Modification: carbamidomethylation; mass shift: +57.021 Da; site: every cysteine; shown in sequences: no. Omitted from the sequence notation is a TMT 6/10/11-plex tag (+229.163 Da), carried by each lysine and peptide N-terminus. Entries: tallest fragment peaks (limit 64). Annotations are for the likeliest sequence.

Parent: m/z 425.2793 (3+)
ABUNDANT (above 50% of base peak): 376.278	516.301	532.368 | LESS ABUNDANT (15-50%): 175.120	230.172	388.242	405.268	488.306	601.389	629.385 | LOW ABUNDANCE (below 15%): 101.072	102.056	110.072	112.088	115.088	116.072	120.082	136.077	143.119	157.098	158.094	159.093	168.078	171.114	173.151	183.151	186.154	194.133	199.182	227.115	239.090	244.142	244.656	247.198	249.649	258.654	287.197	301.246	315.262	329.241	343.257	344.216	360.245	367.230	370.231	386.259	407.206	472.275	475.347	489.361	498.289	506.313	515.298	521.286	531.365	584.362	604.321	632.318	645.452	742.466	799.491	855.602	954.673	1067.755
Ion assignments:
ion	m/z
y1	376.278
y2	475.347
y3	532.368
y4	645.452
b1	287.197
b2	388.242
b3	516.301
b4	629.385
b5	742.466
b6	799.491
b2-H2O	370.231
b3-H2O	498.289
a2	360.245
a3	488.306
a4	601.389
internal LG-CO	143.119
internal GV	157.098
internal LG	171.114
immonium Q	101.072
cleaved tag	230.172
Top hit: GTQLLGVK
Reliability: confident
PTMs: only the fixed ones
Monoisotopic mass: 1272.8171 Da
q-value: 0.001
Source protein: Aconitate hydratase (acnA, Q0K8F1)
Location: 792-799
Taxon: Cupriavidus necator
Order taken from the database: none

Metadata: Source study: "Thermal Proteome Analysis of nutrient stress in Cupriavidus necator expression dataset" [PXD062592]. The sample was prepared from Cupriavidus necator H16. Sample conditions: strain: H16; material: cells. Peptides were generated by digestion with trypsin. These spectra were measured on Q Exactive. Processing: isotope clusters collapsed and converted to charge 1; other peaks left as measured.